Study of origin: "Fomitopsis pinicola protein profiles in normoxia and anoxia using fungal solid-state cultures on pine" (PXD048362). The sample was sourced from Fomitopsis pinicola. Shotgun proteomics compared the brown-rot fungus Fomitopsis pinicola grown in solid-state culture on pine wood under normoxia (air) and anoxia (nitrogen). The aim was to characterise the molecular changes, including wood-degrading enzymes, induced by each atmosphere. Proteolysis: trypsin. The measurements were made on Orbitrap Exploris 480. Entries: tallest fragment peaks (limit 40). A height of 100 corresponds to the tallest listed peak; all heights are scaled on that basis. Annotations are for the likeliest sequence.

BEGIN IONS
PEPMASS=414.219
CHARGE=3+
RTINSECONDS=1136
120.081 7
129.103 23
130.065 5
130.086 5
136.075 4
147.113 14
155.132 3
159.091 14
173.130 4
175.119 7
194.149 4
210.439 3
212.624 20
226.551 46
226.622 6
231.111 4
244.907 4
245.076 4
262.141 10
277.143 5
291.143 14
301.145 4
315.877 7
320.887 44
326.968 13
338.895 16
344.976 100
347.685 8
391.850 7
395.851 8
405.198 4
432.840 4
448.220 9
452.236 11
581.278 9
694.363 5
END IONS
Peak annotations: y1-H2O 129.103 | y1-NH3 130.086 | y1 147.113 | imm. W 159.091 | b4²⁺ 226.622 | y2 262.141 | b5²⁺ 291.143 | b6²⁺ 347.685 | y3 448.220 | b4 452.236 | b5 581.278 | b6 694.363
Ranking:
#1 ARSHELVWDK (confident)
PTMs: none; Elemental formula: C55H85N17O16; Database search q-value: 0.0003; Neutral mass: 1239.635 Da; Residues whose order the peaks leave open: A1-H4